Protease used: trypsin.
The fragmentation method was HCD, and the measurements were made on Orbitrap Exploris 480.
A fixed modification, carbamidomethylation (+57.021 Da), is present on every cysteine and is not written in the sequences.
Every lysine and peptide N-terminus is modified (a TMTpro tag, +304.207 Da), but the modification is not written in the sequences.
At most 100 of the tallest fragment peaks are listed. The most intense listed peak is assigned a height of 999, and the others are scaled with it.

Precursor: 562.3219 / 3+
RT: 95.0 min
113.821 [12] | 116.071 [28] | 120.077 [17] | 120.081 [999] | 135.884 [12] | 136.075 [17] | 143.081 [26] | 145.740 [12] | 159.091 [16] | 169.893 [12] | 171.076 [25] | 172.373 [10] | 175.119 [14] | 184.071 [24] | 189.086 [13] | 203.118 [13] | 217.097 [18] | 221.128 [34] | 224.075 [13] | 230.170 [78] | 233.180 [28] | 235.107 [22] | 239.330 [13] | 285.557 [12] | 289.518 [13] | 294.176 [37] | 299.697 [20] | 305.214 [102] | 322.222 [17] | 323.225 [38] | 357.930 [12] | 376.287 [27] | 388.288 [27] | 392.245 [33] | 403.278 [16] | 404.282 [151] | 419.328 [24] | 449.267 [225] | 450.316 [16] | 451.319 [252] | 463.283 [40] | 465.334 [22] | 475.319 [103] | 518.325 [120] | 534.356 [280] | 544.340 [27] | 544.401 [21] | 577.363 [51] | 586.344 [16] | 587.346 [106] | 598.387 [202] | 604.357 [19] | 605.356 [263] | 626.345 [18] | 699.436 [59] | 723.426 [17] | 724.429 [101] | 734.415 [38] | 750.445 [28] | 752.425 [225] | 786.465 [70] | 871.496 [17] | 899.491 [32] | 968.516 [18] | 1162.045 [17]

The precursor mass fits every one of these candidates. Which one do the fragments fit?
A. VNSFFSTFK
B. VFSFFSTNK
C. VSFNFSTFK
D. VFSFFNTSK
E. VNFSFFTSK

Selected: A, VNSFFSTFK. Tally of matched b and y ions: 10 for A, 2 for B, 8 for C, 2 for D and 6 for E.

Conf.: confident, 99%
Fragment matches: y1 at 451.319, y2 at 598.387, y2(2+) at 299.697, y3 at 699.436, y4 at 786.465, b1 at 404.282, b2 at 518.325, b3 at 605.356, b4 at 752.425, b5 at 899.491, b3-H2O at 587.346, b4-H2O at 734.415, b6-H2O at 968.516, a1 at 376.287, a3 at 577.363, a4 at 724.429, a5 at 871.496, ST-H2O internal at 171.076, ST internal at 189.086, SF-H2O internal at 217.097, SF internal at 235.107, imm F at 120.081, tag ion at 305.214